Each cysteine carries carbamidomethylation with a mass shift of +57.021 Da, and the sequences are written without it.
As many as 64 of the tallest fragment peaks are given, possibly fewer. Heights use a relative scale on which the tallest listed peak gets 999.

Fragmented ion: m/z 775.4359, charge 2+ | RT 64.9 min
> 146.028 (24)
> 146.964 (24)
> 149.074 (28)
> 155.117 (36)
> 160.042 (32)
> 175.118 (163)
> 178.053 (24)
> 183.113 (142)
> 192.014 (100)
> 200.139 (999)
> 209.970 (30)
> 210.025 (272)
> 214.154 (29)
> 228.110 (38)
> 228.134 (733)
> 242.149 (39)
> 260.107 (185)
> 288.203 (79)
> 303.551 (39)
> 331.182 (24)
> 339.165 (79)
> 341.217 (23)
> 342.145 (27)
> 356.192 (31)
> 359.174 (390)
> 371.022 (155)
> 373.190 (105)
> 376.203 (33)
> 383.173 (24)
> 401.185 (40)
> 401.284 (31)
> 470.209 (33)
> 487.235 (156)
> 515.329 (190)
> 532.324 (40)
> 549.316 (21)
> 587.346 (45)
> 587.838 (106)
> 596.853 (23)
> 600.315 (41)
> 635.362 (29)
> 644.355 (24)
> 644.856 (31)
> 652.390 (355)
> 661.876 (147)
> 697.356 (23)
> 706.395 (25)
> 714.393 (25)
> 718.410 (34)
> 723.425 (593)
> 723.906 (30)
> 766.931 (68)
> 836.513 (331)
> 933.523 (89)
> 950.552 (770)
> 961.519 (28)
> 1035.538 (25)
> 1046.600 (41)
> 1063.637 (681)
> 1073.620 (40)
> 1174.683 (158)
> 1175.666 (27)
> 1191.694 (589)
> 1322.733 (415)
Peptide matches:
- NLMQLNLAHNILR	99%
PTMs: none; Molecular formula: C67H116N22O18S; Calculated monoisotopic mass: 1548.8559 Da; Precursor mass error: +0.9 ppm; Cleavages seen: 12 of 12; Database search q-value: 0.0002; Source protein: Prolargin (PRELP, P51888); Protein's organism: Homo sapiens
Peaks accounted for: y1 at 175.12; a2 at 200.14; QL-CO internal at 214.15; b2 at 228.13; QL internal at 242.15; MQ internal at 260.11; y2 at 288.20; a3 at 331.18; LNL internal at 341.22; b3-NH3 at 342.15; QLN internal at 356.19; b3 at 359.17; LMQ internal at 373.19; y3 at 401.28; b4-NH3 at 470.21; b4 at 487.24; y4 at 515.33; y9++ at 532.32; y10-NH3++ at 587.84; b5 at 600.32; y5-NH3 at 635.36; y5 at 652.39; y11++ at 661.88; y6-NH3 at 706.40; y12++ at 718.41; y6 at 723.43; y7 at 836.51; y8-NH3 at 933.52; y8 at 950.55; b9 at 1035.54; y9-NH3 at 1046.60; y9 at 1063.64; y10 at 1191.69; y11 at 1322.73

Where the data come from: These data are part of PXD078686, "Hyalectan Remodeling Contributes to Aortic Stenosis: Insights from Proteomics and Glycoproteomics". Species of origin: Homo sapiens. Conditions of this sample: material: aortic valve leaflet; extract: 4 M guanidine hydrochloride extract (core matrisome), deglycosylated. The digesting enzyme was trypsin. The peptide ions were fragmented by HCD; the mass spectrometer was Q Exactive HF.